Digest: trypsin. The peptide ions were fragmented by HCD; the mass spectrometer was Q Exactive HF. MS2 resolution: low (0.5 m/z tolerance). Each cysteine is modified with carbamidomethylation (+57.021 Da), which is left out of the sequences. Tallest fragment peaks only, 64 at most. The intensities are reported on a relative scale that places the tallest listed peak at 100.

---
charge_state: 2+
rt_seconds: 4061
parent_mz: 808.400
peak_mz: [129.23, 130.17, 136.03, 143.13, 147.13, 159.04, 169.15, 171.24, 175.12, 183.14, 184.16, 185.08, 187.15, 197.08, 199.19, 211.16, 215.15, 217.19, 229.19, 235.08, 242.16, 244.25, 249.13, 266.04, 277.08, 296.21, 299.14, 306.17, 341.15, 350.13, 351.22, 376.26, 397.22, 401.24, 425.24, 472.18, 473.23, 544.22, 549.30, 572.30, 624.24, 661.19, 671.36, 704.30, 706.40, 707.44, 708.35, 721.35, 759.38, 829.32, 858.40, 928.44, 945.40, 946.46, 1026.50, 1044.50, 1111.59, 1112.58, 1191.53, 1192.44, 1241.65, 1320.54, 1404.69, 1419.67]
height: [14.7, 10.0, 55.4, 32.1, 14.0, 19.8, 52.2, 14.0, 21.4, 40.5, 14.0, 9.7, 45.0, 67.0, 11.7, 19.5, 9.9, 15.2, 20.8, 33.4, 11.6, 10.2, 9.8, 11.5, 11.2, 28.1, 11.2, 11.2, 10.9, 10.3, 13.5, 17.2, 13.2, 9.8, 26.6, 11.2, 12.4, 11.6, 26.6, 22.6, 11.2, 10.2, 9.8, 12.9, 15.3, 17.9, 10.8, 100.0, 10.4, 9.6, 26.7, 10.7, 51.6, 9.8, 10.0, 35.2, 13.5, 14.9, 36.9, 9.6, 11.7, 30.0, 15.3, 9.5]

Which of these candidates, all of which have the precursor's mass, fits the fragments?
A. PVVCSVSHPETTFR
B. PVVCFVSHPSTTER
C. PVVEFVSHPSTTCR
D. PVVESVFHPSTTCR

It's C: PVVEFVSHPSTTCR. For the b and y ions, the match counts are 8 for A, 8 for B, 17 for C and 12 for D.

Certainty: 0.99
Peak assignments: a2 at 169.15, y1 at 175.12, b2 at 197.08, b3 at 296.21, a4 at 397.22, b4 at 425.24, y8²⁺ at 473.23, a5 at 544.22, b5 at 572.30, y5 at 624.24, b6 at 671.36, y6-NH3 at 704.30, y6 at 721.35, y7 at 858.40, y8-NH3 at 928.44, y8 at 945.40, y8 13C at 946.46, y9-H2O at 1026.50, y9 at 1044.50, y10 at 1191.53, y10 13C at 1192.44, y11 at 1320.54, y12 at 1419.67